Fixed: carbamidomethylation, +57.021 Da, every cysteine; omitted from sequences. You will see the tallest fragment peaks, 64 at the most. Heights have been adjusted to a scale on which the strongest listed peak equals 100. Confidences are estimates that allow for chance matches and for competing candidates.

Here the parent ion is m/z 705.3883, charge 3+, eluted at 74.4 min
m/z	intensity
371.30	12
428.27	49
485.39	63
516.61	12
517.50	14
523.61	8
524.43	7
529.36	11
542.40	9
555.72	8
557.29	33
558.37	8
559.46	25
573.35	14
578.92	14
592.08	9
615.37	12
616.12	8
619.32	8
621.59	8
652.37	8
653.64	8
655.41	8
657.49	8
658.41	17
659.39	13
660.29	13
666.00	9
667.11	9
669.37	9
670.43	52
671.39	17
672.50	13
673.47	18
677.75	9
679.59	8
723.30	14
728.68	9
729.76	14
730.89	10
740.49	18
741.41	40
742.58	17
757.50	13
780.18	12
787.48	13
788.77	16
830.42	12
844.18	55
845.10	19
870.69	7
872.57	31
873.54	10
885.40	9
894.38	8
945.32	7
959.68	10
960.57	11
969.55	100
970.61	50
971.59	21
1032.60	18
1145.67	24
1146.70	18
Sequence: DKVMAIVQFLPMALEGPVR
Probability correct: 99%
Modifications: none
Chemical formula: C96H160N24O25S2
Theoretical neutral mass: 2113.1428 Da
Bonds covered: 10 of 18
Neutral mass: 2113.143 Da
Peak identities:
371.30 → y3 +PVR
428.27 → y4 +G
557.29 → y5 +E
670.43 → y6 +L
741.41 → y7 +A
969.55 → y9 +PM
485.39 → y9++
615.37 → y11++ +FL
679.59 → y12++ +Q
658.41 → b6
757.50 → b7 +V
1032.60 → b9 +QF
1145.67 → b10 +L
573.35 → b10++
844.18 → b15++
652.37 → y6-H2O
872.57 → y8 or b16++
558.37 → y5 iso1
671.39 → y6 iso1
742.58 → y7 iso1
1146.70 → b10 iso1

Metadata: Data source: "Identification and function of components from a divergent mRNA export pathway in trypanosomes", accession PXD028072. The biological material was derived from Trypanosoma cruzi Dm28c. Recorded for this sample: strain: Dm28c; genotype: wild type. Proteins were digested with trypsin. The instrument was LTQ Orbitrap XL ETD. The fragment scans are low resolution (about ±0.5 m/z).